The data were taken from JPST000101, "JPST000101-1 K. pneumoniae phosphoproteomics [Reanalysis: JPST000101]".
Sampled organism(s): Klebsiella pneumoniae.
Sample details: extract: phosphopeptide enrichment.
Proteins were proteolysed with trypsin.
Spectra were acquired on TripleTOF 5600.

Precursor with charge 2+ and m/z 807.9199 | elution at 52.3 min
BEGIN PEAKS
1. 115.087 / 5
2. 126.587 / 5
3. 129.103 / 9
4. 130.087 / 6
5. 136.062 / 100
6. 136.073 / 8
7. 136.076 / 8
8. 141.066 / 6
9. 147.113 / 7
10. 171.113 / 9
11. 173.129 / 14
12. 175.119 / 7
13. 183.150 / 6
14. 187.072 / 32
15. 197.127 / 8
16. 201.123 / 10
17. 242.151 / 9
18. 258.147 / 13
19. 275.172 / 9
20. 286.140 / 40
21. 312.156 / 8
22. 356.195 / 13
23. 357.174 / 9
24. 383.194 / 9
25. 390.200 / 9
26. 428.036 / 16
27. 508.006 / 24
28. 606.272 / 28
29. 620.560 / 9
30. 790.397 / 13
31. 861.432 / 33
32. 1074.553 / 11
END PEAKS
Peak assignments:
y1: 147.11
y2: 275.17
y3: 390.20
y5: 606.27
y7: 790.40
y8: 861.43
y10: 1074.55
b2: 187.07
b3: 286.14
b4: 357.17
y1-H2O: 129.10
y1-NH3: 130.09
a3: 258.15
int VA: 171.11
int LS-CO: 173.13
int LS: 201.12
int VAA: 242.15
int NVAA: 356.20
Putative IDs:
1) GEVAALNVAALSEDQK (99%)
Intensity explained: 55%